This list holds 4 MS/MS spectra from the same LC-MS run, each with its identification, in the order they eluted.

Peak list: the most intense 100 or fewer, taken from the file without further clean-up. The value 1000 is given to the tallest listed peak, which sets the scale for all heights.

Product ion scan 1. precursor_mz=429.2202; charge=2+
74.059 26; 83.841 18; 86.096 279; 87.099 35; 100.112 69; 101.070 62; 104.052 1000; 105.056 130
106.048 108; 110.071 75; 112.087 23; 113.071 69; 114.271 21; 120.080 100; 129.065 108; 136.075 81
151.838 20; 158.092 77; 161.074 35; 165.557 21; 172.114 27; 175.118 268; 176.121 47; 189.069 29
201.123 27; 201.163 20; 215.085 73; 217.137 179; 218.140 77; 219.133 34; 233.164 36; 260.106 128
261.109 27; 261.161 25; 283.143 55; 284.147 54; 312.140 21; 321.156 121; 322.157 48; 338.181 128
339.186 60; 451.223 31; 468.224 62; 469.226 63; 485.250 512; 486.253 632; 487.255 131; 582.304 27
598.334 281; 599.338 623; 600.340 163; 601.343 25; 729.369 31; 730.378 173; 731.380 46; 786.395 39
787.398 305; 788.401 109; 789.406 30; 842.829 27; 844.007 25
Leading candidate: AGMIFYR, 0.99
Monoisotopic mass: 856.4265 Da
Cleavages seen: 6 of 6
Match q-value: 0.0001
Marked peaks: Imm-M (104.05) | y3 (485.25) | y4 (598.33) | Imm-L/I (86.10) | y1 (175.12) | Imm-M 13C (105.06) | b3 (260.11) | y2 (338.18) | y2-NH3 (321.16) | b2 (129.07) | Imm-F (120.08) | Imm-Y (136.08) | y1-NH3 (158.09) | y3-NH3 (468.22) | a2 (101.07) | y2 13C (339.19) | y2-NH3 13C (322.16) | y1 13C (176.12) | y6 (786.40) | int IF-CO (233.16) | Imm-L/I 13C (87.10) | int GM-CO (161.07) | y5 (729.37) | int GM (189.07) | b3 13C (261.11) | int IF (261.16) | Imm-R-NH3 (112.09)

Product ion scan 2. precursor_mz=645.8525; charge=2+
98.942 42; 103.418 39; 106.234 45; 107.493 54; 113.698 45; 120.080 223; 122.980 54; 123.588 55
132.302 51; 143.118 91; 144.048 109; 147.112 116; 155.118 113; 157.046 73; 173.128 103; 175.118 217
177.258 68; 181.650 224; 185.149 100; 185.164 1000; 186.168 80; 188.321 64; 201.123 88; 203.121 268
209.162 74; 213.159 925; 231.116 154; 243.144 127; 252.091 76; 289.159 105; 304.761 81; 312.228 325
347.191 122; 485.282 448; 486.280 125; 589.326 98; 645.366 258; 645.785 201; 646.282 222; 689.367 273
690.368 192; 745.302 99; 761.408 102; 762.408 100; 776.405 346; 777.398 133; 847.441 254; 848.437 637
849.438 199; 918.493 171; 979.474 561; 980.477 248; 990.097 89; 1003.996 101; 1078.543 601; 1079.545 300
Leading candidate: LVVMSATLEAEK, 0.99
Monoisotopic mass: 1289.6901 Da
Cleavages seen: 7 of 11
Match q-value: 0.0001
Marked peaks: a2 (185.16) | b2 (213.16) | y8 (848.44) | y10 (1078.54) | y9 (979.47) | b3 (312.23) | y10 13C (1079.55) | int VM-CO (203.12) | y9 13C (980.48) | y8 13C (849.44) | int VM (231.12) | y3 (347.19) | y1 (147.11) | y7 (761.41) | y7 13C (762.41) | y5 (589.33) | a2 13C (186.17)

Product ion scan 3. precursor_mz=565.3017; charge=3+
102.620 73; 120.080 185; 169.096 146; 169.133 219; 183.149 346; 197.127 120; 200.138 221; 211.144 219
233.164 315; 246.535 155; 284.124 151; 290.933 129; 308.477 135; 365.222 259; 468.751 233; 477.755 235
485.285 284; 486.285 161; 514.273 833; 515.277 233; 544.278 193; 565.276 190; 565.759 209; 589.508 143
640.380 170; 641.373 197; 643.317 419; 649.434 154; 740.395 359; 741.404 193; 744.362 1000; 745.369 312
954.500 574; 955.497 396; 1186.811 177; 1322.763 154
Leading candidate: IFDPAPVPLTEGGPAGR, 0.90
Monoisotopic mass: 1692.8835 Da
Cleavages seen: 5 of 16
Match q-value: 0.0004
Marked peaks: y8 (744.36) | y6 (514.27) | y10 (954.50) | y7 (643.32) | y10 13C (955.50) | b7 (740.40) | int PL-CO (183.15) | a2 (233.16) | y8 13C (745.37) | y10++ (477.76) | y6 13C (515.28) | y10-H2O++ (468.75) | int PV-CO (169.13) | int PL (211.14) | b5 (544.28) | b7 13C (741.40) | Imm-F (120.08) | int DPA (284.12) | int PA (169.10) | int PV (197.13)

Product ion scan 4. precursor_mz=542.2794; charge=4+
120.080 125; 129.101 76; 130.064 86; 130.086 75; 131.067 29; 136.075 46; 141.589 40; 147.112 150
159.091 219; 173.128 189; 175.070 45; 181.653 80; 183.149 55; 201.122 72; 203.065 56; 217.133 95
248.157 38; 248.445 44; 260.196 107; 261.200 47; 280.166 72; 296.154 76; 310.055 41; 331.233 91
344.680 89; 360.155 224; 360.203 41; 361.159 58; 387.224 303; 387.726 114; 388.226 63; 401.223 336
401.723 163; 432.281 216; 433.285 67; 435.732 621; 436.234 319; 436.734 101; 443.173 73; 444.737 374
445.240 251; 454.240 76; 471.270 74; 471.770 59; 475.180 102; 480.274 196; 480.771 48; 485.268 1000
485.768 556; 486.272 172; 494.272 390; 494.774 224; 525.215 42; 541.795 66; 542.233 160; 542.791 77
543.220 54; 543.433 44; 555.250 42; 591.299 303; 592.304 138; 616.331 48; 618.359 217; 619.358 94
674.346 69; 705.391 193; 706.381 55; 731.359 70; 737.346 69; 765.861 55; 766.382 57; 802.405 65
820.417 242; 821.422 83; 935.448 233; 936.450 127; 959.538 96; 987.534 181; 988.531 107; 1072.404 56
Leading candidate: RAPEHPISVPFDDSWTALK, 0.99
Monoisotopic mass: 2165.0906 Da
Cleavages seen: 14 of 18
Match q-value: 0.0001
Marked peaks: b9-H2O++ (485.27) | b8-H2O++ (435.73) | b9-H2O++ 13C (485.77) | b9++ (494.27) | b8++ (444.74) | b7++ (401.22) | b8-H2O++ 13C (436.23) | b5 (591.30) | b8++ 13C (445.24) | y7 (820.42) | y8 (935.45) | int PFD (360.16) | b9++ 13C (494.77) | Imm-W (159.09) | y5 (618.36) | y4 (432.28) | y6 (705.39) | int IS-CO (173.13) | b9 (987.53) | b9-H2O++ 13C2 (486.27) | b7++ 13C (401.72) | y1 (147.11) | b5 13C (592.30) | y8 13C (936.45) | Imm-F (120.08) | y2 (260.20) | b9 13C (988.53) | int PFDD (475.18) | b8-H2O++ 13C2 (436.73) | a9 (959.54) | y5 13C (619.36) | y3 (331.23) | b6++ (344.68) | y7 13C (821.42) | b4 (454.24) | b5++ (296.15) | y1-H2O (129.10) | y1-NH3 (130.09) | int IS (201.12) | b13++ (731.36) | y4 13C (433.29) | y7-H2O (802.41) | int PFD 13C (361.16) | int DS (203.07) | b14-H2O++ (765.86) | b11++ (616.33) | int DS-CO (175.07)

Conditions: The sample was prepared from Arabidopsis thaliana. Experimental condition: material: seedlings; time: 1 week old; genotype: wild type; treatment: GFP-Trap pull-down; extract: GFP-Trap immunoprecipitate, on-bead digest. The digesting enzyme was trypsin. Fragmentation: HCD; instrument: Orbitrap Eclipse.